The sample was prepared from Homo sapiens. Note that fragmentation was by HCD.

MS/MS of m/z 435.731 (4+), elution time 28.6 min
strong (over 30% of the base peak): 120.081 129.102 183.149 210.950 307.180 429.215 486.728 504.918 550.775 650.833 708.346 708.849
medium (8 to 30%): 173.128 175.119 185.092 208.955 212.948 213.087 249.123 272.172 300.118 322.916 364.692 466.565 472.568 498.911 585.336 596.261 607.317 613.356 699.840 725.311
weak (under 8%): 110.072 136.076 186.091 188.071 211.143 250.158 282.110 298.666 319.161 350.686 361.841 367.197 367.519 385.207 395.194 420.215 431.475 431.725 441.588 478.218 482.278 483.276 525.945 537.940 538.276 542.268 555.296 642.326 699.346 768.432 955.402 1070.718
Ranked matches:
  KVPDSLKDEDNARPR | confident, 99%
Chemical formula: C72H122N24O26
Monoisotopic mass: 1738.8962 Da
Cleavages seen: 13 of 14
Protein match: Forkhead box protein R2 (FOXR2, Q6PJQ5)
Position in protein: 252-266
Precursor neutral mass: 1738.895 Da
Residues whose order the peaks leave open: A12-R13
Matched peaks:
175.119  y1
272.172  y2
250.158  y4++
613.356  y5
307.180  y5++
364.692  y6++
429.215  y7++
486.728  y8++
550.775  y9++
367.519  y9+++
607.317  y10++
650.833  y11++
708.346  y12++
472.568  y12+++
504.918  y13+++
537.940  y14+++
482.278  y4-NH3
298.666  y5-NH3++
478.218  y8-NH3++
642.326  y11-NH3++
699.346  y12-H2O++
211.143  b2-NH3
431.475  prec-NH3++++
185.092  PD-CO internal
213.087  PD internal
282.110  PDS-H2O internal
300.118  PDS internal
431.725  prec-NH3++++ isotope
538.276  y14+++ isotope
708.849  y12++ isotope